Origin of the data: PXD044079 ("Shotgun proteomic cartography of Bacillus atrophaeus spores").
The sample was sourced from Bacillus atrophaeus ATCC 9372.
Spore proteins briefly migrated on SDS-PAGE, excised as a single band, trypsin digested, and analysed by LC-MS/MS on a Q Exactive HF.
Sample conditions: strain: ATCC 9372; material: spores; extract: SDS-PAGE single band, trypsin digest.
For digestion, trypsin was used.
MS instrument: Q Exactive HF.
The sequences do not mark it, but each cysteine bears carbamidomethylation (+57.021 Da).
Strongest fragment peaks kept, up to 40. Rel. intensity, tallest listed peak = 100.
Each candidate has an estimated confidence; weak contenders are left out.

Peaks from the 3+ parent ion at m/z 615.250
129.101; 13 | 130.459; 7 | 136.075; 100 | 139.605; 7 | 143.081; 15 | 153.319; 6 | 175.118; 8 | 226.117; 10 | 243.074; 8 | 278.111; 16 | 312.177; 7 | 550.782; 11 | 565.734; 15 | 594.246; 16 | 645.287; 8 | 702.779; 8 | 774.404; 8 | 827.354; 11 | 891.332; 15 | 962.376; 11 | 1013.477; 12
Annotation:
ion	m/z
y1	175.118
y2	312.177
y7	891.332
y8	962.376
y10^2	565.734
y11^2	594.246
b3	278.111
int. AA	143.081
int. GPA	226.117
immonium Y	136.075
First choice: GGYYSEGPAADMEM[Oxidation]GHR
How sure: 55%
Alternative assignments: GGYYSEGPAADM[Oxidation]EMGHR - 45%
Protein match: FMN dependent NADH:quinone oxidoreductase (azoR, A0ABM5M1B0); Position in protein: 148-164; Species: Bacillus atrophaeus